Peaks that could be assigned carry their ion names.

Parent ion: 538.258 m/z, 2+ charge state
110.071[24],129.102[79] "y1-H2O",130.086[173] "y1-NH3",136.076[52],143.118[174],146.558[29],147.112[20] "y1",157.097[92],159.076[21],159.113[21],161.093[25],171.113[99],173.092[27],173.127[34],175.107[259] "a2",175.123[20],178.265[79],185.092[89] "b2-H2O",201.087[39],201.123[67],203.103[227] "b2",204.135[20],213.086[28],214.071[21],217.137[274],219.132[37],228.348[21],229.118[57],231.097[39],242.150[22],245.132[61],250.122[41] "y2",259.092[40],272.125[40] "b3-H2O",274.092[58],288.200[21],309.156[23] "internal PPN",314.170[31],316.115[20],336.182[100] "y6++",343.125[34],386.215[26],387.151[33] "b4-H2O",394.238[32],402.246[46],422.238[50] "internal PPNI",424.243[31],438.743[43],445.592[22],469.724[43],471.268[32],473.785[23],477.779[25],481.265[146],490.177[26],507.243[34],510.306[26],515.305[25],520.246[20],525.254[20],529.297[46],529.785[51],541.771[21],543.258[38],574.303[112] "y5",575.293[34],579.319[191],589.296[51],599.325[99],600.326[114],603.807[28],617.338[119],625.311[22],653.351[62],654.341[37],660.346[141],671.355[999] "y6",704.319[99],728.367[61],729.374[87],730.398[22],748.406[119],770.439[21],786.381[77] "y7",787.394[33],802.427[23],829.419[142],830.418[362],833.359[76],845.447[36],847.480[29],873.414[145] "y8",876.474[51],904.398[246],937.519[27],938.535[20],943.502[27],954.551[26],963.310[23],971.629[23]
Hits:
#1 TTSDPPNICK (0.99)
Modifications: none | Molecular formula: C44H74N12O17S | Theoretical neutral mass: 1074.5016 Da | Intensity explained: 34% | Protein match: Protein PRRC2C (PRRC2C, Q9Y520) | Order taken from the database: P6-I8

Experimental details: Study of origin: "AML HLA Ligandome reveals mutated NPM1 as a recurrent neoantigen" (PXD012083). This one is from Homo sapiens. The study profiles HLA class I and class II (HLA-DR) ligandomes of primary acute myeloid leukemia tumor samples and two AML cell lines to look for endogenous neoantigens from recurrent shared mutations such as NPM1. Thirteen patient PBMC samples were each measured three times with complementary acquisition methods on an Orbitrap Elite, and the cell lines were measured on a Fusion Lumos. Sample conditions: clinical group: acute myeloid leukemia; extract: HLA-bound peptides (immunoprecipitation). Keep in mind that nobody digested this sample with a protease before measuring it. Fragmentation used: HCD.